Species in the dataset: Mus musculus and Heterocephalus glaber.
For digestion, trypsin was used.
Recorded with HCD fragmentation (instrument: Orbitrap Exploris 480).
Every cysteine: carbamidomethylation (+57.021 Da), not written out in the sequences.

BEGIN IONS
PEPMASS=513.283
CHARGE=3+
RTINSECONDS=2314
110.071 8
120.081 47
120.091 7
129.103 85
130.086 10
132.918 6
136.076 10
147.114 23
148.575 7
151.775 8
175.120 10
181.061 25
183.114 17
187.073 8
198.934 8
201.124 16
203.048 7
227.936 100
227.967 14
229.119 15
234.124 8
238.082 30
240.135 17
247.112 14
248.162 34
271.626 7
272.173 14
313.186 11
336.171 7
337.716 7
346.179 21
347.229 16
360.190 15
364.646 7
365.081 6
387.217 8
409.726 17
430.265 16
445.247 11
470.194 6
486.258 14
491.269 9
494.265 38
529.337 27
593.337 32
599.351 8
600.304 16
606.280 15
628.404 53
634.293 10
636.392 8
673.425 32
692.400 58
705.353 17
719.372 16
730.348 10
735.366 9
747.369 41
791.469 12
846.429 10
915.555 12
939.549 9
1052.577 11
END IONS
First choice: IDEKNFVVVM(ox)VTK [0.99]
PTMs: oxidation on M10; Chemical formula: C69H116N16O21S; Cleavages seen: 10 of 12
Identified fragments: y1-H2O+ = 129.103, y6+ = 692.400, y6-CH4SO+ = 628.404, imm(F) = 120.081, b6+ = 747.369, y4+ = 494.265, y2+ = 248.162, y5+ = 593.337, y5-CH4SO+ = 529.337, y1+ = 147.114, internal VVM(ox) = 346.179, b5+ = 600.304, y4-CH4SO+ = 430.265, a2+ = 201.124, y3+ = 347.229, a6+ = 719.372, b2+ = 229.119, b4+ = 486.258, y7+ = 791.469, internal VVVM(ox) = 445.247, y9+ = 1052.577, b6-NH3+ = 730.348, y1-NH3+ = 130.086, b7+ = 846.429